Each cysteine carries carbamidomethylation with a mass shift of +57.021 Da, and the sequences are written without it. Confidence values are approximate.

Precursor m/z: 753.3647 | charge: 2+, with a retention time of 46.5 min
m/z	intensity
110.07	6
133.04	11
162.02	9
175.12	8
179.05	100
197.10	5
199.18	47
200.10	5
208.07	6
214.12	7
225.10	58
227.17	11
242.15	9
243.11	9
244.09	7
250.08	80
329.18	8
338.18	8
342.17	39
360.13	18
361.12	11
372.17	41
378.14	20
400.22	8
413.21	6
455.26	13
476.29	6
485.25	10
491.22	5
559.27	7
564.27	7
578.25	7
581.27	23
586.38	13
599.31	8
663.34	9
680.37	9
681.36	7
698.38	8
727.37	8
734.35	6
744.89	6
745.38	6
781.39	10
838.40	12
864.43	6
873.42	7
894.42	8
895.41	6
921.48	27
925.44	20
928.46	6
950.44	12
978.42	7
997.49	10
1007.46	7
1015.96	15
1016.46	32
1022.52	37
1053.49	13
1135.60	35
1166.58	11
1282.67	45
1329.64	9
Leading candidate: VNQIGSVTESIQAC
Conf.: toss-up, 50%
Competing matches: VNQIGSVTESLQAC (toss-up, 50%)
Measured neutral mass: 1504.715 Da
Matched peaks, assuming the first: 133.04 = C(cam) immonium; 179.05 = y1; 214.12 = b2; 250.08 = y2; 329.18 = internal SIQ; 342.17 = b3; 360.13 = y3-H2O; 361.12 = y3-NH3; 378.14 = y3; 400.22 = internal SIQA; 413.21 = internal NQIG; 455.26 = b4; 491.22 = y4; 578.25 = y5; 599.31 = b6; 680.37 = b7-H2O; 681.36 = b7-NH3; 698.38 = b7; 928.46 = b9; 997.49 = b10-H2O

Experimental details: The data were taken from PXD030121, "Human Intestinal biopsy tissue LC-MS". Species: Homo sapiens. Cleaved with trypsin. Recorded with HCD fragmentation (instrument: Orbitrap Exploris 480).